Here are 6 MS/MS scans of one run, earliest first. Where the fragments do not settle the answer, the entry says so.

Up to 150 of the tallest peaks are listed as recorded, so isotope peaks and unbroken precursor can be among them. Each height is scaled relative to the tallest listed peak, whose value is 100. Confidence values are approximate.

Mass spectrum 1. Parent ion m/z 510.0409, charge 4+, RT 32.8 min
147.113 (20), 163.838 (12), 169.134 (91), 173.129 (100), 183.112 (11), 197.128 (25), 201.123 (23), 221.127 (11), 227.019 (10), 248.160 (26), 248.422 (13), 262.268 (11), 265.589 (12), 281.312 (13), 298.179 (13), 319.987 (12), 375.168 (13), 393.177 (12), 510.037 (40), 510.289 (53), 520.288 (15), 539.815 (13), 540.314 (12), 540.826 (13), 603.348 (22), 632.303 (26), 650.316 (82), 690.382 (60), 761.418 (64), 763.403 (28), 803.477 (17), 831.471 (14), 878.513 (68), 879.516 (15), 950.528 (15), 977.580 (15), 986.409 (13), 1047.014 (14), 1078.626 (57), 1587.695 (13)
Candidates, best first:
#1 GSTFKEIPVTVYRPTLTK | probable, 90%
From protein: Isoform 3 of Periostin (POSTN, Q15063-3); Position in protein: 658-675
Annotated peaks:
mz,ion
147.113,y1
248.160,y2
298.179,internal PVT
375.168,b4-18
393.177,b4
510.037,parent^4
510.289,parent^4 isotope
520.288,internal TVYR
539.815,y9^2
540.314,y9^2 isotope
632.303,b6-18
650.316,b6
763.403,b7
878.513,y7
879.516,y7 isotope
977.580,y8
1078.626,y9

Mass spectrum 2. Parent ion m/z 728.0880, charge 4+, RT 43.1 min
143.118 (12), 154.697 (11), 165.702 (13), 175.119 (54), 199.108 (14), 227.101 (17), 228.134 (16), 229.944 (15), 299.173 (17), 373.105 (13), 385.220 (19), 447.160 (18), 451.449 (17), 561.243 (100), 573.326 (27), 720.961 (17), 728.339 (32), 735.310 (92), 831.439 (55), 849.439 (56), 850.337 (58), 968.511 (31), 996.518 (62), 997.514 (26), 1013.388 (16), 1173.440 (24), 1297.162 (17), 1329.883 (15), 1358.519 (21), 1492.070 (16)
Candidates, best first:
#1 RLDLTYSFLGSQGIGQC[Carbamidomethyl]YDSSPC[Carbamidomethyl]ER | probable, 90%
From protein: Basement membrane-specific heparan sulfate proteoglycan core protein (HSPG2, P98160); Position in protein: 4086-4110
Annotated peaks:
mz,ion
175.119,y1
228.134,internal GIG
299.173,internal QGI
385.220,b3
447.160,y3-17
561.243,y4
735.310,y6
831.439,b7-18
849.439,b7
850.337,y7
996.518,b8
997.514,b8 isotope
1013.388,y8
1173.440,y9
1358.519,y11

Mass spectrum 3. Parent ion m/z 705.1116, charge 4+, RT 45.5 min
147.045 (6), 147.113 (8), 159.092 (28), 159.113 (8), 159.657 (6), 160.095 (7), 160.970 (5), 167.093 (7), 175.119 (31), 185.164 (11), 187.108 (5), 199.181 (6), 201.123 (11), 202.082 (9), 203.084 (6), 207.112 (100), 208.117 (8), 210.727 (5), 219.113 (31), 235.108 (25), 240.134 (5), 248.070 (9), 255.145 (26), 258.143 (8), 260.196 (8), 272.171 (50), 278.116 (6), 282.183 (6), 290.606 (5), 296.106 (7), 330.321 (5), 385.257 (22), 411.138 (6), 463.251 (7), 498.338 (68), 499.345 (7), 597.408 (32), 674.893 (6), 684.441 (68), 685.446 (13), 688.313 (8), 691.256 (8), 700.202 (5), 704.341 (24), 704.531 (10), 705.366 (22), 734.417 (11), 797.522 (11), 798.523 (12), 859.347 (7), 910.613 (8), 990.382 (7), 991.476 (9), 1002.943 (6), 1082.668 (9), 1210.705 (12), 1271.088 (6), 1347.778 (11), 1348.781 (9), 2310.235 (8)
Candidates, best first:
#1 AYNSC[Carbamidomethyl]YSAGVFHLHQGDILSVIIPR | secure, 99%
Annotated peaks:
mz,ion
159.113,internal SV-28
175.119,y1
187.108,internal SV
201.123,internal LS
202.082,internal NS
207.112,a2
208.117,a2 isotope
235.108,b2
248.070,internal SC[Carbamidomethyl]
255.145,y2-17
272.171,y2
278.116,internal YN
385.257,y3
498.338,y4
499.345,y4 isotope
597.408,y5
684.441,y6
685.446,y6 isotope
797.522,y7
910.613,y8
1082.668,y10
1210.705,y11
1347.778,y12
1348.781,y12 isotope

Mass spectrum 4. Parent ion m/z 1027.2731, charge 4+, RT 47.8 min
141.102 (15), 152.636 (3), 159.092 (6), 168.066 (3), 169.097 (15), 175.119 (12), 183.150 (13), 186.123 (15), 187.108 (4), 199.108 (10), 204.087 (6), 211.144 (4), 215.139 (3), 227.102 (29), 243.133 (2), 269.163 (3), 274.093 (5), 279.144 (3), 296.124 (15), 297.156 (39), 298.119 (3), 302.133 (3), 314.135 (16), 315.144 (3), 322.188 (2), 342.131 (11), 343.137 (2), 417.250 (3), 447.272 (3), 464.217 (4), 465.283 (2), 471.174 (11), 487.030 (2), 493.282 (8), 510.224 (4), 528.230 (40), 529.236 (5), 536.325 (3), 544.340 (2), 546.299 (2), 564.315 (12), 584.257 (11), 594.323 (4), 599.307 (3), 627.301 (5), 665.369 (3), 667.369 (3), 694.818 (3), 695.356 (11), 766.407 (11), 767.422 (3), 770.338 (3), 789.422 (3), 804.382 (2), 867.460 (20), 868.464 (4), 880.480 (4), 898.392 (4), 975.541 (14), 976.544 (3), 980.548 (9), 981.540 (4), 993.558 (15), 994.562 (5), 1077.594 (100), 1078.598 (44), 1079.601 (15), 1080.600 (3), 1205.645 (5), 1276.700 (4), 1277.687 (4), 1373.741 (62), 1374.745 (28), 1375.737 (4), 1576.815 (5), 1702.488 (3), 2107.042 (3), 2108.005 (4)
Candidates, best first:
#1 EILHAMGKIPEDEIWQSEPESVDVPAQPITTTFLER | probable, 90%
From protein: Amine oxidase [flavin-containing] B (MAOB, P27338); Position in protein: 449-484
Annotated peaks:
mz,ion
141.102,internal PA-28
159.092,W immonium
169.097,internal PA
175.119,y1
183.150,internal IP-28
186.123,internal GK
187.108,internal SV
199.108,internal PE-28
211.144,internal IP
215.139,a2
227.102,internal PE
243.133,b2
296.124,internal SEP-18
297.156,internal PAQ
302.133,internal SVD
314.135,internal SEP
315.144,internal WQ
322.188,internal LHA
342.131,internal PED
343.137,internal PED isotope
417.250,y3
465.283,a4
471.174,internal PEDE
493.282,b4
528.230,internal PESVD
529.236,internal PESVD isotope
546.299,b5-18
564.315,b5
584.257,internal PEDEI
594.323,y10-18^2
627.301,internal PESVDV
665.369,y5
695.356,b6
766.407,y6
770.338,internal PEDEIW
867.460,y7
868.464,y7 isotope
880.480,b8
975.541,b9-18
976.544,b9-18 isotope
980.548,y8
993.558,b9
994.562,b9 isotope
1077.594,y9
1078.598,y9 isotope
1079.601,y9 2nd isotope
1080.600,y9 3rd isotope
1205.645,y10
1276.700,y11
1373.741,y12
1374.745,y12 isotope
1375.737,y12 2nd isotope
1576.815,b14
2107.042,b18

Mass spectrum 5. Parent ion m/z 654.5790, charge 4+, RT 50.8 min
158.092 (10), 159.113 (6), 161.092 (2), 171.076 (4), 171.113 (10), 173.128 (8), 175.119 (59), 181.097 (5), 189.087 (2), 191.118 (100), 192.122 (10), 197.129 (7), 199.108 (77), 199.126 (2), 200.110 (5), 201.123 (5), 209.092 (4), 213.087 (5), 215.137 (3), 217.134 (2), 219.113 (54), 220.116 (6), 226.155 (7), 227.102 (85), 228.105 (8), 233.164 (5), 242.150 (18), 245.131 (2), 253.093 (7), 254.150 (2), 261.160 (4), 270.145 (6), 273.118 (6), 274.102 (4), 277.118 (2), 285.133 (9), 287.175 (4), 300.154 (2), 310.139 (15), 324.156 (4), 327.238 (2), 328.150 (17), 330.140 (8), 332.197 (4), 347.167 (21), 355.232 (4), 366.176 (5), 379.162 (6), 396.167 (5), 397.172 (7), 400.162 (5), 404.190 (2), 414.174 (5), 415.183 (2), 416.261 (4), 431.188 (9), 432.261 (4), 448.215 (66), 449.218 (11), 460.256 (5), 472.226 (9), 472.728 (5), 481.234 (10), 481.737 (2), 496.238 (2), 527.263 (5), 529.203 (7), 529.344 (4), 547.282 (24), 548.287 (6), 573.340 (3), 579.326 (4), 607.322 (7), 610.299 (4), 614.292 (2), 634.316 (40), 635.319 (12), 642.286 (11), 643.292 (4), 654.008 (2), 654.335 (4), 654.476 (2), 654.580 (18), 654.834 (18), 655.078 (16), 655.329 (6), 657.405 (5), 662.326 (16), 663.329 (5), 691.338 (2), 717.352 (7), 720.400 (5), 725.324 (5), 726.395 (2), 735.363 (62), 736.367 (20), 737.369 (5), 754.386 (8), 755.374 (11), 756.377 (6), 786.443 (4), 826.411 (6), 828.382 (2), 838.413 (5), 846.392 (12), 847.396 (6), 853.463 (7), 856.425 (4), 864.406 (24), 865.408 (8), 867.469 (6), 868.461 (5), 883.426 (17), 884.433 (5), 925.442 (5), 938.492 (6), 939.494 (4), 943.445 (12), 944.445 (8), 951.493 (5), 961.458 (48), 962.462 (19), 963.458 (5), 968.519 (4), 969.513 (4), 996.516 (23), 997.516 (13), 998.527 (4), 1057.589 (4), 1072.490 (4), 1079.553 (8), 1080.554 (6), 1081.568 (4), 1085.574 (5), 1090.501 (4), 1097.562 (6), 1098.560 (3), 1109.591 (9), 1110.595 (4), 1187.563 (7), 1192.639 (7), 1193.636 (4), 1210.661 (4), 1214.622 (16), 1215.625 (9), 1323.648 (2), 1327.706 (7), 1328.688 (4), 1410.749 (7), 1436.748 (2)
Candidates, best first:
#1 AFLGALLDHFEITPEPETSVTGDR | secure, 99%
From protein: Collagen alpha-6(VI) chain (COL6A6, A6NMZ7); Position in protein: 1986-2009
Annotated peaks:
mz,ion
158.092,y1-17
161.092,internal TS-28
171.076,internal TS-18
171.113,internal LG
173.128,internal VT-28
175.119,y1
181.097,internal TP-18
189.087,internal TS
191.118,a2
192.122,a2 isotope
197.129,internal IT-18
199.108,internal TP
200.110,internal TP isotope
201.123,internal VT
209.092,internal PE-18
215.137,internal IT
219.113,b2
220.116,b2 isotope
227.102,internal PE
228.105,internal PE isotope
233.164,internal FL-28
242.150,internal LGA
253.093,internal DH
261.160,internal FL
273.118,y2-17
274.102,internal TGD
277.118,internal FE
285.133,internal HF
310.139,internal TPE-18
324.156,internal PEP
328.150,internal TPE
330.140,y3-17
332.197,b3
347.167,y3
355.232,internal LGAL
366.176,internal LDH
396.167,internal HFE-18
400.162,internal DHF
414.174,internal HFE
415.183,internal PETS
431.188,y4-17
432.261,a5
448.215,y4
449.218,y4 isotope
460.256,b5
472.226,y9-18^2
472.728,y9-18^2 isotope
481.234,y9^2
481.737,y9^2 isotope
527.263,internal HFEI
529.203,internal DHFE
547.282,y5
548.287,y5 isotope
573.340,b6
634.316,y6
635.319,y6 isotope
654.580,parent^4
654.834,parent^4 isotope
717.352,y7-18
735.363,y7
736.367,y7 isotope
737.369,y7 2nd isotope
846.392,y8-18
847.396,y8-18 isotope
864.406,y8
865.408,y8 isotope
943.445,y9-18
944.445,y9-18 isotope
961.458,y9
962.462,y9 isotope
963.458,y9 2nd isotope
1057.589,a10
1072.490,y10-18
1085.574,b10
1090.501,y10
1187.563,y11
1214.622,b11
1215.625,b11 isotope
1327.706,b12
1410.749,b13-18

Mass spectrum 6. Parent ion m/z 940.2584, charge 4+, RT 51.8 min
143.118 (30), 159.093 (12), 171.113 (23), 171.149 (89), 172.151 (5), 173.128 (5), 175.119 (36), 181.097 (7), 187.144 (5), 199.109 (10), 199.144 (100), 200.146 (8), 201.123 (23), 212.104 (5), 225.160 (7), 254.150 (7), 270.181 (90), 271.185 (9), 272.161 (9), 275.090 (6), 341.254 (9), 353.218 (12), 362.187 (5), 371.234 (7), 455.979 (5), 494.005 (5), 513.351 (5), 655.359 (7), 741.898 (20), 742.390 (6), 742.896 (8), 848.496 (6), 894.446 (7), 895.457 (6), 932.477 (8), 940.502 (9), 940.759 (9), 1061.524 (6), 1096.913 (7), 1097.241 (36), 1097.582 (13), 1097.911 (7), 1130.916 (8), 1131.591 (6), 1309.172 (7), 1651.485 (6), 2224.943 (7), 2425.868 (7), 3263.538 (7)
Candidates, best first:
#1 VVAVTPTTLELGWLRPQAEVDRFVVSYVSAGNQR | uncertain, 60%
Annotated peaks:
mz,ion
143.118,internal VA-28
159.093,W immonium
171.113,internal VA
171.149,a2
172.151,a2 isotope
173.128,internal VT-28
175.119,y1
181.097,internal TP-18
199.109,internal TP
199.144,b2
200.146,b2 isotope
201.123,internal VT
254.150,internal AVT-18
270.181,b3
271.185,b3 isotope
272.161,internal AVT
741.898,y13^2
894.446,y8
895.457,y8 isotope
1061.524,y19^2
1096.913,y29^3
1309.172,y23-17^2

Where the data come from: In terms of species, the sample is from Homo sapiens. The study compares decellularized lung scaffolds from healthy donors and idiopathic pulmonary fibrosis (IPF) patients for biomechanics and matrisome composition. Healthy primary lung fibroblasts were repopulated onto both scaffold types in heavy SILAC medium and followed for up to 9 days, so newly made (heavy) proteins could be told apart from preexisting scaffold (light) proteins. The sample: clinical group: healthy. Protein digestion was performed with trypsin. The instrument in this experiment was Q Exactive; ions were fragmented by HCD.